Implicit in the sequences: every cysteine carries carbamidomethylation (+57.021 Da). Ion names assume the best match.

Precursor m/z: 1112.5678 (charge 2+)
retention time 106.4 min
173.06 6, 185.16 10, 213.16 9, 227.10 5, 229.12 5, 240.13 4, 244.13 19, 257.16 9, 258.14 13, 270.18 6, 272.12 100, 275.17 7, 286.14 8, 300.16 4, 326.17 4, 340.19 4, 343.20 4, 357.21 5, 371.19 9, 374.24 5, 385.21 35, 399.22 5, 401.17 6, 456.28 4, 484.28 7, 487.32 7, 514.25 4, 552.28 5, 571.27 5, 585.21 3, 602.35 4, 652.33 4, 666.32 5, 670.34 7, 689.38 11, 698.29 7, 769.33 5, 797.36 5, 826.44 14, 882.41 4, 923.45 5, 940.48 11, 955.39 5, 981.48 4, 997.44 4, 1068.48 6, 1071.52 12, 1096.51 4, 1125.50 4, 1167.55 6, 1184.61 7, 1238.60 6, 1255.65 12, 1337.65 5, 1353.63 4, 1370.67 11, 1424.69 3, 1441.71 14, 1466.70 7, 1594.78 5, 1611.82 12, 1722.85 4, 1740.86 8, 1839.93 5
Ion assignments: y2 +QK 275.17 | y3 +V 374.24 | y4 +L 487.32 | y5 +D 602.35 | y6 +S 689.38 | y7 +H 826.44 | y8 +N 940.48 | y9 +M 1071.52 | y10 +L 1184.61 | y11 +A 1255.65 | y12 +D 1370.67 | y13 +A 1441.71 | y15 +GL 1611.82 | y16 +E 1740.86 | y17 +V 1839.93 | b2 +DG 173.06 | b3 +V 272.12 | b4 +I 385.21 | b5 +V 484.28 | b7 +EG 670.34 | y2-H2O 257.16 | y2-NH3 258.14 | y3-NH3 357.21 | y8-NH3 923.45 | y13-NH3 1424.69 | y15-NH3 1594.78 | y16-H2O 1722.85 | b7-H2O 652.33 | a3 244.13 | a5 456.28 | int. VI-CO 185.16 | int. VI 213.16 | int. VE 229.12 | int. GVI 270.18 | int. VEG 286.14 | int. EGL 300.16 | int. EGLA 371.19 | int. IVEG 399.22
Top hit: DGVIVEGLADALMNHSDLVQK (0.99)
Modifications: none
Molecular formula: C95H158N26O33S
Mass error: +0.2 ppm
Bond coverage: 18 of 20
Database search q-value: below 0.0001
Measured neutral mass: 2223.121 Da

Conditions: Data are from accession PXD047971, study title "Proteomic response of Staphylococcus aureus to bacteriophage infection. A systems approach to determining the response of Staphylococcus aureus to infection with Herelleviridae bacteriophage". Sample species: Staphylococcus aureus. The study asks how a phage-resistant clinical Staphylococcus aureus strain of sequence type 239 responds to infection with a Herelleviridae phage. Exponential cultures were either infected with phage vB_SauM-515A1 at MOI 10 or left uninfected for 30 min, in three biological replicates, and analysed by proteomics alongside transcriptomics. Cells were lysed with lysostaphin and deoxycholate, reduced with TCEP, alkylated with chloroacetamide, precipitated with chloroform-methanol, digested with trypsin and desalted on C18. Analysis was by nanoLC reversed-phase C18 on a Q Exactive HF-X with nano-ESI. Recorded for this sample: strain: SA191REV (sequence type 239); material: cells; medium: LB. Enzyme used for proteolysis: trypsin.